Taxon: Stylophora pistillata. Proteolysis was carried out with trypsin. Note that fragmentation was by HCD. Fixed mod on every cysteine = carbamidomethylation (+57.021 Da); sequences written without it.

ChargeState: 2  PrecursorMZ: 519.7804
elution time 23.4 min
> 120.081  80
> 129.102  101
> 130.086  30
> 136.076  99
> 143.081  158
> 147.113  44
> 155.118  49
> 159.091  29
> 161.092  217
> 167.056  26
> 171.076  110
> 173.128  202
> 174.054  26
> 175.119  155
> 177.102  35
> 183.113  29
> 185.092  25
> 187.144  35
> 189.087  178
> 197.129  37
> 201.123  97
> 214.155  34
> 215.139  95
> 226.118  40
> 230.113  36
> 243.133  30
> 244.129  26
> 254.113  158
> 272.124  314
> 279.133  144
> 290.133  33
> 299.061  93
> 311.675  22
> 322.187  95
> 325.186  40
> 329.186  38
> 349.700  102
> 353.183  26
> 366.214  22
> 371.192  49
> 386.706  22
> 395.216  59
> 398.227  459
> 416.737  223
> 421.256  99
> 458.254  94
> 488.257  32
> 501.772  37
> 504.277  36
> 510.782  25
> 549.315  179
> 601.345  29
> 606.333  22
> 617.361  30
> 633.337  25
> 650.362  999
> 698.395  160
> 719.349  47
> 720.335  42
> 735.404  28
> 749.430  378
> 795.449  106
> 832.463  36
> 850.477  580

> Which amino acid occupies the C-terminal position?
Arginine, symbol R.

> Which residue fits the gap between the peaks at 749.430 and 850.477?
Observed difference: 101.047. Matching residue: threonine (T). Residue mass: 101.048.

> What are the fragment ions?
y5 650.36, y7 850.48, y6 749.43, b3-H2O 272.12, y7-H2O^2 416.74, a2 161.09, int(TV-CO) 173.13, y4 549.32, b2 189.09, y1 175.12, b2-H2O 171.08, y3 421.26, int(TV) 201.12, y2 322.19, F immonium 120.08, b4-H2O 371.19, y7-H2O 832.46, int(TQ) 230.11, b3 290.13, int(TV-H2O) 183.11, y5-NH3 633.34, p-H2O^2 510.78, y6-H2O^2 366.21

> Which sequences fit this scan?
#1 STTVTQVFR	firm

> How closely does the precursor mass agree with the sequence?
Calculated m/z 519.7826 implies an error of -4.1 ppm.